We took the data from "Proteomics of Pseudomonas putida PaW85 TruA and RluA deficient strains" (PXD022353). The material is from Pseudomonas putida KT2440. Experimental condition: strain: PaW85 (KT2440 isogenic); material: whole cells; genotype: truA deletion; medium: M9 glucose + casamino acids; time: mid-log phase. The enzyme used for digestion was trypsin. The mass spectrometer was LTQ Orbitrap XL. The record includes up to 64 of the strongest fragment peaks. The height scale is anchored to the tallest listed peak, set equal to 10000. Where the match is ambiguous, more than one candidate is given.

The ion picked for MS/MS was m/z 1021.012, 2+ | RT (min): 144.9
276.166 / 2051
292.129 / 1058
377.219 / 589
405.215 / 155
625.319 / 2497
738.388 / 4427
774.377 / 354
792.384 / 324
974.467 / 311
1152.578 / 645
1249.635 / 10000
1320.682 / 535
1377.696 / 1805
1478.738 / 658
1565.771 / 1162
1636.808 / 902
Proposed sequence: AYGIASTGAPPMSVPHLDTR, very strong, 99%
Calculated monoisotopic mass: 2040.0099 Da
Cleavages seen: 10 of 19
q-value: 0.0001
Source protein: Probable malate:quinone oxidoreductase 2 (mqo2, Q88NF9)
Location: 291-310
Neutral mass: 2040.009 Da
Peak annotations: 1249.635: y(11) | 738.388: y(6) | 625.319: y(11)++ | 276.166: y(2) | 1377.696: y(13) | 1565.771: y(15) | 292.129: b(3) | 1636.808: y(16) | 1478.738: y(14) | 1152.578: y(10) | 377.219: a(4) | 1320.682: y(12) | 774.377: b(9)-H2O | 792.384: b(9) | 405.215: b(4)